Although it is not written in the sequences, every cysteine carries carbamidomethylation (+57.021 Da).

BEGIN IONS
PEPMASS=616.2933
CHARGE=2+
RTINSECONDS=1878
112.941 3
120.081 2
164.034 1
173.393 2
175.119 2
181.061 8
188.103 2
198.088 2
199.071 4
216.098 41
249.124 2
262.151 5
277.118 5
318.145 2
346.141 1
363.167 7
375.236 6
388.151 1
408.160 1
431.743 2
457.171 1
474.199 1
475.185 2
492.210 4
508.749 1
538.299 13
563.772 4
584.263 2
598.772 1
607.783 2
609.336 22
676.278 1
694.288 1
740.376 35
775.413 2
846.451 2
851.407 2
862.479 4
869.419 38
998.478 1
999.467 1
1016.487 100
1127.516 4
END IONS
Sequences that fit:
  SQFEMAYLSR - 0.99
Mods: none; Elemental formula: C54H82N14O17S; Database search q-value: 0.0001; Stretches of unproven order: S1-Q2
Fragment matches:
1016.487: y8
216.098: b2
869.419: y7
740.376: y6
609.336: y5
538.299: y4
363.167: b3
375.236: y3
277.118: internal FE
262.151: y2
1127.516: y9-NH3
199.071: b2-NH3
492.210: b4
563.772: y9-H2O^2
120.081: immonium F
475.185: b4-NH3
175.119: y1
851.407: y7-H2O
249.124: internal FE-CO
188.103: a2
607.783: p-NH3^2
198.088: b2-H2O
346.141: b3-NH3
408.160: internal FEM
998.478: y8-H2O
474.199: b4-H2O
999.467: y8-NH3
508.749: y8^2
676.278: b6-H2O
694.288: b6

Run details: Source organism: Ferrimicrobium acidiphilum DSM 19497. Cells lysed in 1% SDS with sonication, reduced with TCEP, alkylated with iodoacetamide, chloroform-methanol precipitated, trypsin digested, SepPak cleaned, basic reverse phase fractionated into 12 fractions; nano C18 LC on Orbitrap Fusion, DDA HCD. Recorded for this sample: run type: fraction series; strain: DSM 19497; material: cells; fraction: basic reverse phase fraction 09. The digestion used trypsin. The peptide ions were fragmented by HCD; the mass spectrometer was Orbitrap Fusion.